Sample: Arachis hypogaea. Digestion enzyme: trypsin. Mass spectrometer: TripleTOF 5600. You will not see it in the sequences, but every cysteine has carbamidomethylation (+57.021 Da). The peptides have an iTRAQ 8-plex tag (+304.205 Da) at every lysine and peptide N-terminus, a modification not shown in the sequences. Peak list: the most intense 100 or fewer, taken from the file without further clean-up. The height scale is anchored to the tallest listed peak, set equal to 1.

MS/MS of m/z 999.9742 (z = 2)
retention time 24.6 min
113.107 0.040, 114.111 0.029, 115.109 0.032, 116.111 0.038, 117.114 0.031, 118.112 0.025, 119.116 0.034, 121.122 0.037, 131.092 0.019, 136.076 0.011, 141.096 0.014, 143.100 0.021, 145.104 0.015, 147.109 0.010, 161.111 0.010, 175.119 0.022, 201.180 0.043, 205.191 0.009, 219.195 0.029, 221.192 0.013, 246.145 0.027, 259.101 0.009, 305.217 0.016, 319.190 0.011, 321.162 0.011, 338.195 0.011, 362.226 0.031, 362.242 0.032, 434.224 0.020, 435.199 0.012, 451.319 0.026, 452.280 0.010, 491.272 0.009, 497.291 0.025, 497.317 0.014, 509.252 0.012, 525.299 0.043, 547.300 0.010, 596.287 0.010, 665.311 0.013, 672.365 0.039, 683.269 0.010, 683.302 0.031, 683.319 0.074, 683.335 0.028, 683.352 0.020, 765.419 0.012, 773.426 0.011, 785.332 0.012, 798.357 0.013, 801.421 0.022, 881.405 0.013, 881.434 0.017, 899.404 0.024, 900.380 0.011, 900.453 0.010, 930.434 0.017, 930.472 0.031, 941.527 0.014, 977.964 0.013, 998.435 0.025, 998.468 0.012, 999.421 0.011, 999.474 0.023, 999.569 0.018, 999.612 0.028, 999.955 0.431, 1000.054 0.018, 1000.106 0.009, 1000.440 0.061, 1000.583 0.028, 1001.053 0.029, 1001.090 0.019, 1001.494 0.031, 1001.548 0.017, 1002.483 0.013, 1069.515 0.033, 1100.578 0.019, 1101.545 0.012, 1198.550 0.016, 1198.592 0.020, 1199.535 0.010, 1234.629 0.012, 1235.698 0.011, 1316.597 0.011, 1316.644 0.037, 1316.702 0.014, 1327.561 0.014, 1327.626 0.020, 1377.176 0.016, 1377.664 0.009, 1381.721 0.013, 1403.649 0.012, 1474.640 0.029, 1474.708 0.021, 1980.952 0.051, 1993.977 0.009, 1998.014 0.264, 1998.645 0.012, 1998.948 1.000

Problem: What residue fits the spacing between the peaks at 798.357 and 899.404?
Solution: The spacing comes out at 101.047. That corresponds to threonine (T), residue mass 101.048.

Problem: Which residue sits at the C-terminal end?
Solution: R = arginine.

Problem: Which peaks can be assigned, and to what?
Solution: 175.119 = y1 +R, 509.252 = y4 +GNY, 596.287 = y5 +S, 683.319 = y6 +S, 798.357 = y7 +D, 899.404 = y8 +T, 1069.515 = y10 +AV, 1198.550 = y11 +E, 1327.561 = y12 +E, 1474.640 = y13 +F, 362.242 = b1 +G, 525.299 = b2 +Y, 672.365 = b3 +F, 801.421 = b4 +E, 930.434 = b5 +E, 1100.578 = b7 +AV, 1316.644 = b9 +TD, 1403.649 = b10 +S, 321.162 = y2-NH3, 435.199 = y3-NH3, 665.311 = y6-H2O, 1998.948 = p, 136.076 = Imm-Y, 305.217 = cleaved tag, 113.107 = reporter, 114.111 = reporter, 115.109 = reporter, 116.111 = reporter, 117.114 = reporter, 118.112 = reporter, 119.116 = reporter, 121.122 = reporter

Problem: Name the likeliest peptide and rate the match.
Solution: GYFEEAVTDSSGNYR
Certainty: 0.99
Also possible: none close

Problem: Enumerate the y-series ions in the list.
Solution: y1, y4, y5, y6, y7, y8, y10, y11, y12 and y13.